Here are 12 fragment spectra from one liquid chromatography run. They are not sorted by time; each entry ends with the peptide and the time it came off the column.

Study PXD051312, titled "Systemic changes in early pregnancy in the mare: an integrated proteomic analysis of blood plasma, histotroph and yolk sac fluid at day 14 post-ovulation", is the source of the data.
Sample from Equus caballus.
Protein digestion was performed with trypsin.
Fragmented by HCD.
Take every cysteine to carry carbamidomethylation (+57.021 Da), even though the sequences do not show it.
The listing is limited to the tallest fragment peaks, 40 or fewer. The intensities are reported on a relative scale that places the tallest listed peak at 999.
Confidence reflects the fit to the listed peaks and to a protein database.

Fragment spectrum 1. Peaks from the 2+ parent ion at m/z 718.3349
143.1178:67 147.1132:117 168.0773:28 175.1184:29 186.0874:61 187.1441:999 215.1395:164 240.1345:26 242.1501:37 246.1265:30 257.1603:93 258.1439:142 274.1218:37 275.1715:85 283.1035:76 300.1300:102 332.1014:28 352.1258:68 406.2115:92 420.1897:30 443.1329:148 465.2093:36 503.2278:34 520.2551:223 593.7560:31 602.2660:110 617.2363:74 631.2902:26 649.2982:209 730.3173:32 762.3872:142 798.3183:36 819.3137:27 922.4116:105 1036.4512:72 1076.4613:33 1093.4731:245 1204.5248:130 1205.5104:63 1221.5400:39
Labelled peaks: 147.11: y1, 275.17: y2, 406.21: y3, 520.26: y4, 649.30: y5, 762.39: y6, 922.41: y7, 1036.45: y8, 1093.47: y9, 1221.54: y10, 215.14: b2, 257.16: y2-H2O, 258.14: y2-NH3, 503.23: y4-NH3, 631.29: y5-H2O, 1076.46: y9-NH3, 602.27: y10-H2O(2+), 187.14: a2, 186.09: int. QG, 242.15: int. LQ, 246.13: int. CL-CO, 274.12: int. CL, 300.13: int. QGN, 332.10: int. GNC
Candidate sequences:
  TLQGNCLENMQK | high
RT: 41.6 min

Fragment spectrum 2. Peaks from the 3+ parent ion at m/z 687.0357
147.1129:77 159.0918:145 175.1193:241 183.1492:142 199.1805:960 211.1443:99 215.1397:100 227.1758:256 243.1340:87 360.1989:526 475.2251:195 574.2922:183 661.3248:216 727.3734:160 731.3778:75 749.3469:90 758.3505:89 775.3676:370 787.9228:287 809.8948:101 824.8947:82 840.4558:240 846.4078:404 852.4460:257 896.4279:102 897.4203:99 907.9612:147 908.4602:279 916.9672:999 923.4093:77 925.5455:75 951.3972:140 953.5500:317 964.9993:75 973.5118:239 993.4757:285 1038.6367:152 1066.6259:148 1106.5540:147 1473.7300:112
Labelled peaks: 175.12: y1, 360.20: y3, 475.23: y4, 574.29: y5, 661.32: y6, 775.37: y7, 846.41: y8, 993.48: y9, 1106.55: y10, 731.38: y13(2+), 787.92: y14(2+), 852.45: y15(2+), 916.97: y16(2+), 973.51: y17(2+), 227.18: b2, 953.55: b8, 1066.63: b9, 758.35: y7-NH3, 907.96: y16-H2O(2+), 908.46: y16-NH3(2+), 965.00: y17-NH3(2+), 199.18: a2, 925.55: a8, 1038.64: a9, 215.14: int. IE-CO, 243.13: int. IE
Candidate sequences:
  IIEELRAQIFANSVDNAR | high
RT: 77.5 min

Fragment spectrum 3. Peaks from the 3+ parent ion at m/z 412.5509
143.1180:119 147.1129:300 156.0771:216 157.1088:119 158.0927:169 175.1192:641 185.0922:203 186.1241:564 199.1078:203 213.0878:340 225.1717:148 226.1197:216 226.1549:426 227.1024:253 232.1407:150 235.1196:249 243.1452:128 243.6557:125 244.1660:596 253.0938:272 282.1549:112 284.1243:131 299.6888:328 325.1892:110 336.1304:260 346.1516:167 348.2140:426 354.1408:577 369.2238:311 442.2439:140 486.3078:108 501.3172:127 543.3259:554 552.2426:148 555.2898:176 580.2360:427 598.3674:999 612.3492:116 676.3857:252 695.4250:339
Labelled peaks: 147.11: y1, 244.17: y2, 486.31: y5, 243.66: y5(2+), 543.33: y6, 354.14: b3, 580.24: b5, 226.15: y2-H2O, 336.13: b3-H2O, 552.24: a5, 243.15: int. GGK
Candidate sequences:
  TDHPEIGGGKPK | high
RT: 19.4 min

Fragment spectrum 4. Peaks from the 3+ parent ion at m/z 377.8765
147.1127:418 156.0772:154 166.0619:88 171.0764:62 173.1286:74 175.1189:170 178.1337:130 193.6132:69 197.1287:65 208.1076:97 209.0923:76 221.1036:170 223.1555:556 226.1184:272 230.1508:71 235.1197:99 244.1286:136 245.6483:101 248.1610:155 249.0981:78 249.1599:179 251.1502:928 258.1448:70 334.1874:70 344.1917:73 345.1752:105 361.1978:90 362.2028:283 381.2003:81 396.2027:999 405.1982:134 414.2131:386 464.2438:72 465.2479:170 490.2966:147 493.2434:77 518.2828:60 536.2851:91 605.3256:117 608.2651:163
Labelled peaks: 147.11: y1, 248.16: y2, 362.20: y3, 490.30: y4, 605.33: y5, 251.15: b2, 414.21: b3, 230.15: y2-H2O, 344.19: y3-H2O, 345.18: y3-NH3, 396.20: b3-H2O, 223.16: a2, 244.13: int. DK
Candidate sequences:
  HLYIDKNTK | high
RT: 21.2 min

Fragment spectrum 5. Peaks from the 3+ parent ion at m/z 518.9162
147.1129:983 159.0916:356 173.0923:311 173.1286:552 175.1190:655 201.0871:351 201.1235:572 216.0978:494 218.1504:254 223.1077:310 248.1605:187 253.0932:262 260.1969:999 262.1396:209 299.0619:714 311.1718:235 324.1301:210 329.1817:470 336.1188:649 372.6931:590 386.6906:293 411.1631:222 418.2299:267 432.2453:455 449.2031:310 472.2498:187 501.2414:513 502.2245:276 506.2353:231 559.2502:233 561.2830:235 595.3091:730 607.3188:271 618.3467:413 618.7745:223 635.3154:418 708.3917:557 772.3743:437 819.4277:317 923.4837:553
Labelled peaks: 147.11: y1, 248.16: y2, 472.25: b4, 635.32: b5, 772.37: b6, 386.69: b6(2+), 618.77: b9(2+), 201.12: a2, 607.32: a5, 159.09: imm. W
Candidate sequences:
  DIRSYHYWDATK | high
Another precursor seems to contribute: ISQLYGDLK/2 at m/z 518.79, with 260.20: y2, 329.18: b3, 432.25: y4, 595.31: y5, 708.39: y6, 923.48: y8
RT: 48.2 min

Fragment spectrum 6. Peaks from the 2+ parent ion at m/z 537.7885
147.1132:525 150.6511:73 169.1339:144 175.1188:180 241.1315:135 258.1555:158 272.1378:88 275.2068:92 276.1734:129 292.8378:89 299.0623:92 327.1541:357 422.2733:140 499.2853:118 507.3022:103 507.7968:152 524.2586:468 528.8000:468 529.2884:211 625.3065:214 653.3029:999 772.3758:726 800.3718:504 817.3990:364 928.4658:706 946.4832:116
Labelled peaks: 147.11: y1, 275.21: y2, 422.27: y3, 258.16: b2, 524.26: b4, 653.30: b5, 327.15: b5(2+), 800.37: b6, 928.47: b7, 241.13: b2-NH3, 625.31: a5, 772.38: a6, 276.17: int. FK
Candidate sequences:
  TRHEEFKK | fairly high
RT: 16.8 min

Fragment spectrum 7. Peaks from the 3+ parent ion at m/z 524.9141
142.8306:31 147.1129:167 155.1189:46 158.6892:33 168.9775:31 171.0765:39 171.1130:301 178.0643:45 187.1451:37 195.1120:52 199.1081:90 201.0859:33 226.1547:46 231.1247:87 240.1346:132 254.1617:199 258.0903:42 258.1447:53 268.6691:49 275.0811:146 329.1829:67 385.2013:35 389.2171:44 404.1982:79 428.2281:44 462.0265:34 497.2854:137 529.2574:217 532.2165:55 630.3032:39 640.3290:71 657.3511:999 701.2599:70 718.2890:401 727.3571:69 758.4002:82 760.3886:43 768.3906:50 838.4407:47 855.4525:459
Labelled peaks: 147.11: y1, 404.20: y3, 657.35: y5, 329.18: y5(2+), 758.40: y6, 855.45: y7, 428.23: y7(2+), 258.14: b2, 532.22: b4, 718.29: b6, 640.33: y5-NH3, 240.13: b2-H2O, 701.26: b6-NH3, 171.11: int. PT-CO, 199.11: int. PT, 254.16: int. PR, 258.09: int. PC, 275.08: int. NC
Candidate sequences:
  KENCADPTPRPCK | high
RT: 19.2 min

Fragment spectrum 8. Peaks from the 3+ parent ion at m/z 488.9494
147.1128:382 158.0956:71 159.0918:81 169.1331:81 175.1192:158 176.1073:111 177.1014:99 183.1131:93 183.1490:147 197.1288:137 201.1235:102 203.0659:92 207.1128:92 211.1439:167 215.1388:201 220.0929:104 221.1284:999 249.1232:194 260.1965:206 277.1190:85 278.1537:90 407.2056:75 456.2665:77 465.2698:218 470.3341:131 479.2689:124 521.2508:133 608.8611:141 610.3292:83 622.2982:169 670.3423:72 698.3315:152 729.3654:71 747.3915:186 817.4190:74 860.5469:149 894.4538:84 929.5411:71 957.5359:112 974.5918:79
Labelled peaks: 147.11: y1, 260.20: y2, 470.33: y4, 860.55: y7, 974.59: y8, 608.86: y10(2+), 249.12: b2, 221.13: a2
Candidate sequences:
  TFEINPRHPLIK | high
RT: 49.2 min

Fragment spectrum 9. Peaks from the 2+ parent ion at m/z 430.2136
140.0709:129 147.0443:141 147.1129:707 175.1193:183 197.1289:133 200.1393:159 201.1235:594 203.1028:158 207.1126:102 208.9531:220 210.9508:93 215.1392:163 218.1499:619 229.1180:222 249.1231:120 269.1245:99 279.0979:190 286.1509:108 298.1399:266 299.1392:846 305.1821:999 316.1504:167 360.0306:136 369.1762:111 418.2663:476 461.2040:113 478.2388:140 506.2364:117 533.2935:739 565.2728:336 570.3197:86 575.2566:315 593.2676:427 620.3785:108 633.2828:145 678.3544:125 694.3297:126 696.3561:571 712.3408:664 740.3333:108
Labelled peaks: 147.11: y1, 218.15: y2, 305.18: y3, 418.27: y4, 533.29: y5, 696.36: y6, 200.14: y2-H2O, 201.12: y2-NH3, 299.14: a2, 229.12: int. DI, 279.10: int. YD, 298.14: int. DIS-H2O, 316.15: int. DIS
Candidate sequences:
  YYDISAK | high
RT: 34.0 min

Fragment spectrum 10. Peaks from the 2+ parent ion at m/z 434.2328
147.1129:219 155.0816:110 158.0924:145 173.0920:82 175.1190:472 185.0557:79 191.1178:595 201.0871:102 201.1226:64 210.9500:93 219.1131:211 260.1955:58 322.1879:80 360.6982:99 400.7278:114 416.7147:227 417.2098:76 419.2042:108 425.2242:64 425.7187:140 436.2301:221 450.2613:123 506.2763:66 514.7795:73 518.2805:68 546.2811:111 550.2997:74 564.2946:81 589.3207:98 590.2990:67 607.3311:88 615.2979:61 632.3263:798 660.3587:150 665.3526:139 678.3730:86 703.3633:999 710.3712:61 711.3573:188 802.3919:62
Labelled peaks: 175.12: y1, 322.19: y2, 436.23: y3, 360.70: y6(2+), 219.11: b2, 546.28: b5, 158.09: y1-NH3, 419.20: y3-NH3, 632.33: y5-NH3, 703.36: y6-NH3, 191.12: a2, 518.28: a5, 425.22: precursor-H2O(2+), 425.72: precursor-NH3(2+)
Candidate sequences:
  FAGRNFR | high
RT: 23.9 min

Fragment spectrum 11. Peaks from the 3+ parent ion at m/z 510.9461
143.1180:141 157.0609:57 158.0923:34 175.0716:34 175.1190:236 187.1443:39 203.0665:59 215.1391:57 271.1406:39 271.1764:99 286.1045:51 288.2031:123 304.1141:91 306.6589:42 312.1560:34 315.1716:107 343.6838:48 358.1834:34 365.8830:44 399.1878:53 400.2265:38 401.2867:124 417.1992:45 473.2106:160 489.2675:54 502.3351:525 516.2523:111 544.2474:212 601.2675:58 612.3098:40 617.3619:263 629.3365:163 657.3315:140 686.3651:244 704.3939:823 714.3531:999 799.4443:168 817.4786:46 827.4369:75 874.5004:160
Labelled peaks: 175.12: y1, 288.20: y2, 401.29: y3, 502.34: y4, 617.36: y5, 704.39: y6, 817.48: y7, 874.50: y8, 358.18: b3, 473.21: b4, 544.25: b5, 657.33: b6, 714.35: b7, 827.44: b8, 158.09: y1-NH3, 271.18: y2-NH3, 516.25: a5, 629.34: a6, 799.44: a8, 175.07: int. SD-CO, 187.14: int. TL-CO, 203.07: int. SD, 215.14: int. TL, 286.10: int. SDT-H2O, 304.11: int. SDT, 417.20: int. ISDT
Candidate sequences:
  SNRDALGISDTLIR | high
RT: 60.3 min

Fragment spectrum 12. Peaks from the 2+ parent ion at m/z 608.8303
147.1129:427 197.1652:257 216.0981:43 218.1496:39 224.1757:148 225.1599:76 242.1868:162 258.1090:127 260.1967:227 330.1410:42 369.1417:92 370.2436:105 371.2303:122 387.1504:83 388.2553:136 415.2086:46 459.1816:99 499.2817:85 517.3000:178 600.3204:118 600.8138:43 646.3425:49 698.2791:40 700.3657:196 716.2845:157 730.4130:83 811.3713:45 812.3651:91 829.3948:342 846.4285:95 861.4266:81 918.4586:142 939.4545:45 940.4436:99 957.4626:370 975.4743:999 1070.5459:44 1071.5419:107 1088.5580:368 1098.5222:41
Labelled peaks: 147.11: y1, 260.20: y2, 388.26: y3, 517.30: y4, 646.34: y5, 861.43: y7, 918.46: y8, 975.47: y9, 1088.56: y10, 242.19: b2, 700.37: b7, 829.39: b8, 415.21: b8(2+), 957.46: b9, 1070.55: b10, 370.24: y3-H2O, 371.23: y3-NH3, 499.28: y4-H2O, 1071.54: y10-NH3, 224.18: b2-H2O, 225.16: b2-NH3, 939.45: b9-H2O, 940.44: b9-NH3, 600.32: precursor-NH3(2+), 216.10: int. SQ, 258.11: int. QE, 330.14: int. GGSQ, 369.14: int. QEE-H2O, 387.15: int. QEE
Candidate sequences:
  KLGGSQEEQIK | high
RT: 21.9 min